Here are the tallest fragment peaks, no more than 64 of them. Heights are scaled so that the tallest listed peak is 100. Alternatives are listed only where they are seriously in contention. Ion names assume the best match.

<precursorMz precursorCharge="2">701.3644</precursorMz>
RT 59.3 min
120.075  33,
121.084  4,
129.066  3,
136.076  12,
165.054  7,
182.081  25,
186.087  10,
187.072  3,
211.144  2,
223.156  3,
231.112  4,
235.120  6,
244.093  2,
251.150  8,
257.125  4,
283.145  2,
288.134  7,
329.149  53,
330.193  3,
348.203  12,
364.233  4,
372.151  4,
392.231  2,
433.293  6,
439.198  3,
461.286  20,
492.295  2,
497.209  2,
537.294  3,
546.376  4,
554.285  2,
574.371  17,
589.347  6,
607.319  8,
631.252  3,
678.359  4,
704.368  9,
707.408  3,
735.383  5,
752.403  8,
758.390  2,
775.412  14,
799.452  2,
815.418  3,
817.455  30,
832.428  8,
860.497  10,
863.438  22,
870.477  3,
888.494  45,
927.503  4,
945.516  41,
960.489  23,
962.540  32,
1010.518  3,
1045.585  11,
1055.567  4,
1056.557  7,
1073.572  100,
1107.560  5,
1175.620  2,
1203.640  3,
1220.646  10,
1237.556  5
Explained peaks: 182.08 y1, 329.15 y2, 211.14 b2, 348.20 b3, 461.29 b4, 574.37 b5, 817.46 b7, 888.49 b8, 945.52 b9, 1073.57 b10, 537.29 b10^2, 1220.65 b11, 439.20 y3-H2O, 330.19 b3-H2O, 799.45 b7-H2O, 870.48 b8-H2O, 927.50 b9-H2O, 1055.57 b10-H2O, 433.29 a4, 546.38 a5, 860.50 a8, 1045.59 a10, 129.07 internal-AG, 186.09 internal-GQ, 187.07 internal-DA, 223.16 internal-HL-CO, 235.12 internal-PH, 244.09 internal-QD, 251.15 internal-HL, 257.13 internal-AGQ, 364.23 internal-HLI, 372.15 internal-QDAG, 492.30 internal-HLIQ, 589.35 internal-PHLIQ, 704.37 internal-PHLIQD, 136.08 imm. Y
Likeliest peptide: LPHLIQDAGQFY (confidence 0.99)
Modified residues: none
Calculated mass: 1400.7089 Da
Precursor mass error: +3.8 ppm
Bond coverage: 9 of 11
Species: Homo sapiens
Neutral mass: 1400.714 Da
Order not shown by the fragments: L1-P2, Q6-D7

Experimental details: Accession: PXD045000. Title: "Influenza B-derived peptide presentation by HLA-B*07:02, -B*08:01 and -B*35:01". Species sampled: Homo sapiens. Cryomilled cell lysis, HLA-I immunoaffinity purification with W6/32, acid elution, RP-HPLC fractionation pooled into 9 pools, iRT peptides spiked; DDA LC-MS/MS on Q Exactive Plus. Experimental condition: strain: C1R.B*35:01; material: B-lymphoblastoid cells; genotype: transfected with HLA-B*35:01; treatment: uninfected; extract: HLA class I peptides immunopurified with W6/32 antibody; fraction: pool 8. Peptides analyzed as is, no protease digest.